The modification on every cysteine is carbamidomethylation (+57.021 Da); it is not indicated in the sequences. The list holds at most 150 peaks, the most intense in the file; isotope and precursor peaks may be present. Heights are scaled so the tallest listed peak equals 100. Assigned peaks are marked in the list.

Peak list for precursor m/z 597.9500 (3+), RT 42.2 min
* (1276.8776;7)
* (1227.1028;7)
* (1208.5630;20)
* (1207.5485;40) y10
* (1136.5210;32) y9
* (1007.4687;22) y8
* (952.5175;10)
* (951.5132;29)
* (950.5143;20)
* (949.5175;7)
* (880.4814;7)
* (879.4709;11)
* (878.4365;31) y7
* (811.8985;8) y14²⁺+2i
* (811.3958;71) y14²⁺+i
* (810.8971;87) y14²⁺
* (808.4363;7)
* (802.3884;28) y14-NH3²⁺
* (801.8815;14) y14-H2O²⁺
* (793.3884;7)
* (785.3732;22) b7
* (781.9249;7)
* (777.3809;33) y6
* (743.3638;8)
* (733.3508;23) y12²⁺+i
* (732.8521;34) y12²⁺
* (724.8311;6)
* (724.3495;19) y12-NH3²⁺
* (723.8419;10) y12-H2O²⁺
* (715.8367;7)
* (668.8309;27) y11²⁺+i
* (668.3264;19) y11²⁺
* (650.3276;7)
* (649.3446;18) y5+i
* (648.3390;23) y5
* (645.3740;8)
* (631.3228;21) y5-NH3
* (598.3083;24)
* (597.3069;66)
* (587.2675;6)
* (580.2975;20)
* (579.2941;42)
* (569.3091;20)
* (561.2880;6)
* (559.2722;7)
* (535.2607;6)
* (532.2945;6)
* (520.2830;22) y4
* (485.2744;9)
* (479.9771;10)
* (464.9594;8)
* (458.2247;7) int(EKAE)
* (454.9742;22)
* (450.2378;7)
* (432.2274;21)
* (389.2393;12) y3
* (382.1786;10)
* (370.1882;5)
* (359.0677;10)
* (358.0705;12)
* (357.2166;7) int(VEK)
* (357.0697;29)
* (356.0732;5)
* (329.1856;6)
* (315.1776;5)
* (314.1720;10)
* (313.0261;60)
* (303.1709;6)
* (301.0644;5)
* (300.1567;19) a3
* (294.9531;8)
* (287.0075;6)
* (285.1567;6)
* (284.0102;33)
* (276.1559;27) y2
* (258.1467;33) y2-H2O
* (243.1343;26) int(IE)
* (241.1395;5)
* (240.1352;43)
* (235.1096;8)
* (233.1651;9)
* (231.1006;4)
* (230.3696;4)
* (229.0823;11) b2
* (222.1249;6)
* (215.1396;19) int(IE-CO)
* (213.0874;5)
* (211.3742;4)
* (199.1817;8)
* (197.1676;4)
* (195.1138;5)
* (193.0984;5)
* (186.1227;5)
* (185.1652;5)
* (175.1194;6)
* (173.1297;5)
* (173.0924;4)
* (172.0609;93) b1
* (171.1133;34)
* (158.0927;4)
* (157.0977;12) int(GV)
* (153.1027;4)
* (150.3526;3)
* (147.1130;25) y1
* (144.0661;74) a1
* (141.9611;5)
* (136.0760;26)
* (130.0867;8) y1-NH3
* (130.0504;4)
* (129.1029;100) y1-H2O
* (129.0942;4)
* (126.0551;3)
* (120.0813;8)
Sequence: (+42.01)-EGVEKAEETEQMIEK, near certain, 99%
Modifications: acetylation on the N-terminus | Molecular formula: C74H122N18O31S | Calculated monoisotopic mass: 1790.8244 Da | Precursor error: +2.1 ppm | Matched intensity: 55% | From protein: Synaptic vesicle membrane protein VAT-1 homolog-like (VAT1L, Q9HCJ6) | Location: 4-18 | Species: Homo sapiens | Precursor neutral mass: 1790.828 Da

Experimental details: The biological material was derived from Homo sapiens. Digestion was done with trypsin. Note that fragmentation was by HCD.